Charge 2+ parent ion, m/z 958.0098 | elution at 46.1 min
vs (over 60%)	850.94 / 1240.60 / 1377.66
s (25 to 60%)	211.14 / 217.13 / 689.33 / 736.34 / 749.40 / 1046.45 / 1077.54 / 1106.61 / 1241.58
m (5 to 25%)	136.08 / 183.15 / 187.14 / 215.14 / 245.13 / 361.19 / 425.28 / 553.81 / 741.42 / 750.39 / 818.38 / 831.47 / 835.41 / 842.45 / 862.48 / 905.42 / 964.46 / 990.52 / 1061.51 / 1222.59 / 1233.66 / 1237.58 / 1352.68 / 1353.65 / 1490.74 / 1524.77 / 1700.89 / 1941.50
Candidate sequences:
1) TLPLLHYLEVSGC[Carbamidomethyl]GSLR (confident, 99%)
Modifications: carbamidomethylation on C13; Elemental formula: C85H139N23O25S; Calculated monoisotopic mass: 1914.0033 Da; Precursor error: +0.9 ppm; Bonds covered: 8 of 16; From protein: Leucine-rich repeat-containing protein 47 (LRRC47, Q8N1G4); Protein's organism: Homo sapiens
Assignments:
136.08  imm Y
183.15  int. LP-CO
187.14  a2
211.14  int. LP
215.14  b2
425.28  b4
689.33  y12++
736.34  y7
818.38  y8-NH3
835.41  y8
850.94  y15++
964.46  y9
1077.54  y10
1222.59  y11-H2O
1240.60  y11
1377.66  y12
1490.74  y13
1700.89  y15

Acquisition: This sample is of Homo sapiens origin. Recorded for this sample: run type: fraction series; strain: Hep3B; material: cells; health: hepatocellular carcinoma; method: Q Exactive, data-dependent LC-MS/MS; fraction: fraction 19. Fragmentation type: HCD.